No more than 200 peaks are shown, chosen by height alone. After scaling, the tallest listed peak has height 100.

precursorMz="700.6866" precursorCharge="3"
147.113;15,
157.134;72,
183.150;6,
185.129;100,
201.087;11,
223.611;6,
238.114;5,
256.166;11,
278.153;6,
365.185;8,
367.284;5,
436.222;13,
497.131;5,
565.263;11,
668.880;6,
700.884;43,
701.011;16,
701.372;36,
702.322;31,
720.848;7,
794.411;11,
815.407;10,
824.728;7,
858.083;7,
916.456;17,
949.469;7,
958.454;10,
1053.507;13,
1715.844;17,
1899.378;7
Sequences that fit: {"LAAEEKELYHTIHEASMK": "secure, 99%"}
Mods: none
Formula: C92H146N24O30S
Theoretical neutral mass: 2099.0357 Da
Intensity explained: 66%
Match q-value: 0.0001
Protein match: GINS subunit domain-containing protein (NVIE_013410, A0A060HJ77)
Location: 151-168
Taxon: Nitrososphaera viennensis
Measured neutral mass: 2099.038 Da
Order taken from the database: L1-A2, E5-Y9
Fragment matches: 147.113: y1 | 157.134: a2 | 185.129: b2 | 201.087: internal AE | 256.166: b3 | 278.153: y2 | 365.185: y3 | 436.222: y4 | 565.263: y5 | 702.322: y6 | 720.848: y12-H2O++ | 815.407: y7 | 916.456: y8 | 1053.507: y9 | 1715.844: y14

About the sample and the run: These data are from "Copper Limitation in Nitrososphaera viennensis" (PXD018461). Species of origin: Nitrososphaera viennensis EN76. The proteins were cleaved with trypsin. Note that the instrument was Q Exactive Plus. Fragment peaks have been charge-reduced to 1+ wherever their charge could be determined.